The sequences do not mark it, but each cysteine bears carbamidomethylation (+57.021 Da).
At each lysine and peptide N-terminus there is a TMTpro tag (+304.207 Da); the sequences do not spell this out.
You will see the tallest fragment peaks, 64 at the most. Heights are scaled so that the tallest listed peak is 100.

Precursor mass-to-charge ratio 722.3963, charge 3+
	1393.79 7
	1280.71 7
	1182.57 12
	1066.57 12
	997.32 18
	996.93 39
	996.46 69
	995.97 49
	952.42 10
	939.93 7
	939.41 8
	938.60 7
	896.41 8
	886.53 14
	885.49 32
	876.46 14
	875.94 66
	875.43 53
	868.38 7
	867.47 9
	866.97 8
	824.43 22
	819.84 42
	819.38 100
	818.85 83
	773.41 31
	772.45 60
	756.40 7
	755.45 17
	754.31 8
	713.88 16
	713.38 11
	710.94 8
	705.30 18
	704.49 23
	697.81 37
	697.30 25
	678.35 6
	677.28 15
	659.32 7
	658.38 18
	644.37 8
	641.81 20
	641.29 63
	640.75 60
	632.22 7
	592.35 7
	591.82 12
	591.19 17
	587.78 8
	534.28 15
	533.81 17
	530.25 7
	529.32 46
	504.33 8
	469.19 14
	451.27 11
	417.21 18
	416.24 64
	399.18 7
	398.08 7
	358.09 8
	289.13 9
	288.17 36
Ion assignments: 288.17 = y2, 416.24 = y3, 417.21 = y3 isotope, 529.32 = y4, 530.25 = y4 isotope, 533.81 = b7++, 591.19 = b8++, 640.75 = b9++, 658.38 = y5, 677.28 = b4, 678.35 = b4 isotope, 697.81 = b10++, 755.45 = y6-NH3, 756.40 = y6-NH3 isotope, 772.45 = y6, 773.41 = y6 isotope, 819.38 = b12++, 824.43 = b5, 867.47 = y7-H2O, 875.94 = b13++, 885.49 = y7, 886.53 = y7 isotope, 939.41 = b14++, 996.46 = b15++, 1066.57 = b7, 1280.71 = b9, 1393.79 = b10
Best hit: GDVTFLEDVLNEIQLR
Certainty: 0.99
PTMs: only the fixed ones
Formula: C90[13C]7H158N22[15N]2O31
Theoretical neutral mass: 2164.1700 Da
Error: -1.4 ppm
Explained intensity: 54%
Backbone bonds with an ion: 11 of 15
Species: Homo sapiens
Stretches of unproven order: G1-T4, L6-E7

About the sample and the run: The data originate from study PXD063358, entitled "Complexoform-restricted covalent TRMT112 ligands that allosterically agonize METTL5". The sample was sourced from Homo sapiens. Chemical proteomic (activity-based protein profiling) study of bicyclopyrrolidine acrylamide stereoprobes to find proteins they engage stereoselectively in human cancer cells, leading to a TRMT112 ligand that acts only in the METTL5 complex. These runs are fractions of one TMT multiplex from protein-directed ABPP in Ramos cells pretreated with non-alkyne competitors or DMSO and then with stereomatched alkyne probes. Proteins were subjected to digestion with trypsin. Peptides were fragmented with CID. Fragment masses are of low resolution, good to about 0.5 m/z.